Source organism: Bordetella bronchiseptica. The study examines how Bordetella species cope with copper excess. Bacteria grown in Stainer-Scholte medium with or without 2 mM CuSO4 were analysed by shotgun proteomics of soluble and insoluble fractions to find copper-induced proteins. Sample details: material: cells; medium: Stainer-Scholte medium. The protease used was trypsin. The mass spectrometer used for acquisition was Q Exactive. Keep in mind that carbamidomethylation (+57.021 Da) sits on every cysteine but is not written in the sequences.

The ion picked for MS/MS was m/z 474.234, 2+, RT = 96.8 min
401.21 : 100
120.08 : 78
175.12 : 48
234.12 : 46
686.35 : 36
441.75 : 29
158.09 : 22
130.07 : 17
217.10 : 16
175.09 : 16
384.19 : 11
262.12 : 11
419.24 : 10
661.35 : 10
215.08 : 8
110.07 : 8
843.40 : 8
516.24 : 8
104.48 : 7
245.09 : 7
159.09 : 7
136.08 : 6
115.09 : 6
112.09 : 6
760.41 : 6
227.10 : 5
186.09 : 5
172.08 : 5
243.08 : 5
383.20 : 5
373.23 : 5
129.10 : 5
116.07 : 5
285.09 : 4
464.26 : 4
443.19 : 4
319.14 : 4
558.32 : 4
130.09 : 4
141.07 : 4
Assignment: NFGLDPER
Conf.: very strong
Elemental formula: C41H62N12O14
Intensity explained: 65%
Protein's organism: Bordetella bronchiseptica
Measured neutral mass: 946.453 Da
Assignments:
112.09  Imm-R-NH3
120.08  Imm-F
158.09  y1-NH3
175.12  y1
227.10  internal PE
234.12  a2
245.09  b2-NH3
262.12  b2
319.14  b3
383.20  y3-H2O
384.19  y3-NH3
401.21  y3
516.24  y4
686.35  y6